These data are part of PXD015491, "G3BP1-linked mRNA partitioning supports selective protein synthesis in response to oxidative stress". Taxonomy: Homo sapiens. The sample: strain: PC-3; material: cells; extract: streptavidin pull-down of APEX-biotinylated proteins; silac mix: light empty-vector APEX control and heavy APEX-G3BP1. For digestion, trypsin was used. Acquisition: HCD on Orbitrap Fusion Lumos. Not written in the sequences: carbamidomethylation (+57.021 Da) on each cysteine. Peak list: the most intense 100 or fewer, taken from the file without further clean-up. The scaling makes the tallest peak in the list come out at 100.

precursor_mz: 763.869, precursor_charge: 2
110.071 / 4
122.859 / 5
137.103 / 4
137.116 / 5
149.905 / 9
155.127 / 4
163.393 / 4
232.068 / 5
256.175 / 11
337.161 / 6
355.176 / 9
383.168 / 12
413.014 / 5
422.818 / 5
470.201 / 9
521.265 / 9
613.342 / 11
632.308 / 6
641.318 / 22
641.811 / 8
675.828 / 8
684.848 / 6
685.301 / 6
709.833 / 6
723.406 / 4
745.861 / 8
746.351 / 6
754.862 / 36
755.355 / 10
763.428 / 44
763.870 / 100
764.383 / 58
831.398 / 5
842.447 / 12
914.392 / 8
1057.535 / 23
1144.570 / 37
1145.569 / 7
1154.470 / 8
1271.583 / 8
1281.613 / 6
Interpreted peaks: 110.071 [immonium H]; 137.116 [y1-H2O]; 155.127 [y1]; 256.175 [y2]; 355.176 [a4]; 383.168 [b4]; 470.201 [b5]; 613.342 [y7]; 632.308 [y13-H2O(2+)]; 641.318 [y13(2+)]; 675.828 [y14-H2O(2+)]; 685.301 [b7]; 754.862 [precursor-H2O(2+)]; 755.355 [precursor-NH3(2+)]; 763.870 [precursor(2+)]; 842.447 [y9]; 914.392 [b9]; 1057.535 [y11]; 1144.570 [y12]; 1145.569 [y12 iso1]; 1154.470 [b13-H2O]; 1271.583 [b14]; 1281.613 [y13]
Potential peptides:
- ASSHSSQTQGGGSVTK[Label:13C(6)15N(2)] [90%]
From protein: Prelamin-A/C (LMNA, P02545); Protein positions: 402-417; Organism: Homo sapiens; Measured neutral mass: 1525.723 Da; Order taken from the database: A1-S3, S6-Q7, T8-Q9, G10-V14